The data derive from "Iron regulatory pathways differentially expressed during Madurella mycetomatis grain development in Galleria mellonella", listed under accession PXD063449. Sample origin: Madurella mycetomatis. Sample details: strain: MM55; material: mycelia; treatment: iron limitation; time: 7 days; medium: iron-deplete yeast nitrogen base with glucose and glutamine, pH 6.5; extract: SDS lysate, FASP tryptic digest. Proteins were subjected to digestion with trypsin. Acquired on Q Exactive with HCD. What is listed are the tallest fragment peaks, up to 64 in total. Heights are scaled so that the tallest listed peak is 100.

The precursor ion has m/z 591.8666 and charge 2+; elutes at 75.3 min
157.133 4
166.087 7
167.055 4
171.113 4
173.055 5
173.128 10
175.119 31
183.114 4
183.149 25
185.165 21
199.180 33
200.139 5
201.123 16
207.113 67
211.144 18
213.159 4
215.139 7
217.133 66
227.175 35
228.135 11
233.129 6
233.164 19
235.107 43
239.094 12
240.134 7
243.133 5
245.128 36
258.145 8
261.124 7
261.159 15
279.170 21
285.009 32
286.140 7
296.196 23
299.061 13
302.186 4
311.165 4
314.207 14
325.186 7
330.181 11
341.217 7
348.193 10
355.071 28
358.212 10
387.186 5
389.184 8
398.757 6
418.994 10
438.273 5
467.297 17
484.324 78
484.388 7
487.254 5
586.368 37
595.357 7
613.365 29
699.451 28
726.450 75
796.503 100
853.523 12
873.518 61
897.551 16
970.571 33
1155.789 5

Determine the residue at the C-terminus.
Arginine, i.e. R.

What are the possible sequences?
LVPFLEPLVR
Estimated confidence: secure, 99%
Also possible: none

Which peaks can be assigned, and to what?
- y4, 484.324
- y6, 726.450
- y7, 873.518
- y8, 970.571
- y1, 175.119
- y5, 613.365
- a2, 185.165
- y4-NH3, 467.297
- internal PFL, 358.212
- y5-H2O, 595.357
- internal PFLE, 487.254
- b2, 213.159

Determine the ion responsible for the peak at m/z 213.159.
Peak at m/z 213.159, assigned b2: the first 2 residues (LV), charge 1+.

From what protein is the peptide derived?
Delta-aminolevulinic acid dehydratase (MMYC01_203236, A0A175W8J1), residues 113 to 122.

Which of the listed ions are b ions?
b2.